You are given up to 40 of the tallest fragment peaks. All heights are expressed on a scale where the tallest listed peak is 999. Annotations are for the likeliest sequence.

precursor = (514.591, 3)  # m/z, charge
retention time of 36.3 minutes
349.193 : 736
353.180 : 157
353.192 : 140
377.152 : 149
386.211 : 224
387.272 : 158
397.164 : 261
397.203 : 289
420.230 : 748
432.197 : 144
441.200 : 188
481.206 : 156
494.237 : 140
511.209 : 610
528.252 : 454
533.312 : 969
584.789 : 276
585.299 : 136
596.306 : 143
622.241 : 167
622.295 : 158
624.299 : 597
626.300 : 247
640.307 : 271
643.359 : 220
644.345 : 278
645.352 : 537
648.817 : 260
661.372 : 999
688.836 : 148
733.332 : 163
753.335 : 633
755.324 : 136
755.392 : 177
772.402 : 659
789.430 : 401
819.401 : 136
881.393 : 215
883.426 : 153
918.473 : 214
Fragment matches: {"y6": 661.372, "y5": 533.312, "y4": 420.230, "y3": 349.193, "y7-NH3": 772.402, "b6": 753.335, "b4": 511.209, "b5": 624.299, "y7": 789.430, "y6-NH3": 644.345, "b3": 397.164, "b7": 881.393, "y8": 918.473, "b7 2+": 441.200, "b7-H2O 2+": 432.197, "internal-HNLE": 494.237}
Best match: MQHNLEQQLAAMK (confident, 99%)
Modified residues: none | Monoisotopic mass: 1540.7490 Da | Share of listed intensity explained: 61% | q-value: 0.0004 | Residues the ladder does not order: M1-H3, A11-K13

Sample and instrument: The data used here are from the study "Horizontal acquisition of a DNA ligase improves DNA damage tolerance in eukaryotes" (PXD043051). This one is from Adineta vaga. Recorded for this sample: material: whole animal soluble protein extract. The proteins were cleaved with trypsin. What were the spectra measured on? timsTOF Pro.